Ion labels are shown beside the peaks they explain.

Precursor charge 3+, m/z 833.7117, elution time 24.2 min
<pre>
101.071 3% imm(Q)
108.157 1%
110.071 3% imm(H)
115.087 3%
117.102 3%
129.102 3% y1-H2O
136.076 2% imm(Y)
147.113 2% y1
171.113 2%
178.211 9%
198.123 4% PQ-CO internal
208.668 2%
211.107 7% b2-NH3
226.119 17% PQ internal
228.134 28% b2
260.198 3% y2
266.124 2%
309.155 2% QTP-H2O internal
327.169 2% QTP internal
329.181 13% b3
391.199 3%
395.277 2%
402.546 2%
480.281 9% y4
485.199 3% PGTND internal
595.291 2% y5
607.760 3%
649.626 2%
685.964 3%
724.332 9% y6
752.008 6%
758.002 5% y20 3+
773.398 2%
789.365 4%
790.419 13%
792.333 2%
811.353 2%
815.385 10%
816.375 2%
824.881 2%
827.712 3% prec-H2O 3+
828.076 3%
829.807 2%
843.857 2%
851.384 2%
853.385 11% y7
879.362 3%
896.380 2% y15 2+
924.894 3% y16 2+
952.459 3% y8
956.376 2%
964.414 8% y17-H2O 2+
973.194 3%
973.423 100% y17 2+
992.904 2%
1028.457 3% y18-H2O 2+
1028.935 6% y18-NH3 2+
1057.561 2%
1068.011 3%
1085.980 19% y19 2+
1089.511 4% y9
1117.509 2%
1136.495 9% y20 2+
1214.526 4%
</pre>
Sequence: VQTPQPGTNDENEHVEEDGYIK
Posterior probability: 99%
Molecular formula: C105H159N29O42 | Monoisotopic mass: 2498.1197 Da | Matched intensity: 72% | Cleavages seen: 13 of 21 | Observed mass: 2498.113 Da | Residues the ladder does not order: V1-Q2, P4-Q5, T8-E13, G19-Y20

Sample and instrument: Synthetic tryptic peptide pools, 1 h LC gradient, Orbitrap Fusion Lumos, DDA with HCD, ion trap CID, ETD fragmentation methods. Recorded for this sample: run type: standard; material: synthetic tryptic peptide pool. Fragmentation method: HCD. No biological sample was used; the peptides were synthesised.